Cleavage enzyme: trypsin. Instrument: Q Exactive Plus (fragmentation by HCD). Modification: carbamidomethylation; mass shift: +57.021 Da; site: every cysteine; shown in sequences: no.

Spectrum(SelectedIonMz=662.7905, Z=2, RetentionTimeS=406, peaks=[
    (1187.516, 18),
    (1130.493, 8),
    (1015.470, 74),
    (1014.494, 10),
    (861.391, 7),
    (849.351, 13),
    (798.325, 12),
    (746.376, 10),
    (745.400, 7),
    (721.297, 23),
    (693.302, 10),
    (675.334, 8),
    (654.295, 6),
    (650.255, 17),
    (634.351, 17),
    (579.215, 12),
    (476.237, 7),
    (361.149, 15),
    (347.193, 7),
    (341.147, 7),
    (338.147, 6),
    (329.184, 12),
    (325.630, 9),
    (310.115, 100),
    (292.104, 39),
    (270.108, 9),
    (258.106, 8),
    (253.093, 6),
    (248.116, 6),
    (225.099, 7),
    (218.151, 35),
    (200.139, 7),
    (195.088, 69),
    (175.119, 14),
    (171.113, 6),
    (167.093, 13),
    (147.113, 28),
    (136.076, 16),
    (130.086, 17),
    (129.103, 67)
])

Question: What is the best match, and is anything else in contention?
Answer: HGDPGDAAQQ[Deamidated]EAK, secure

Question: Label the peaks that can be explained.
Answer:
- y1 +K, 147.11
- y2 +A, 218.15
- y3 +E, 347.19
- y4 +Q[Deamidated], 476.24
- y6 +AQ, 675.33
- y7 +A, 746.38
- y8 +D, 861.39
- y10 +PG, 1015.47
- y11 +D, 1130.49
- y12 +G, 1187.52
- b2 +HG, 195.09
- b3 +D, 310.12
- b6 +PGD, 579.22
- b7 +A, 650.26
- b7++, 325.63
- b8 +A, 721.30
- b8++, 361.15
- b9 +Q, 849.35
- y1-H2O, 129.10
- y1-NH3, 130.09
- y2-H2O, 200.14
- y3-H2O, 329.18
- b3-H2O, 292.10
- a2, 167.09
- internal GDP, 270.11
- internal PGDA, 341.15

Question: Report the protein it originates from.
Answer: Programmed cell death protein 5 (PDCD5, O14737), residues 21 to 33.

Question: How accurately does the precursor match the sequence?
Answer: The expected m/z is 662.7918, making the error -2.0 ppm.

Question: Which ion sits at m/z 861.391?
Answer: m/z 861.391 is identified as y8, representing the last 8 residues (DAAQQEAK), charge 1+.

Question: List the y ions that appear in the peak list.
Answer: y1, y2, y3, y4, y6, y7, y8, y10, y11 and y12.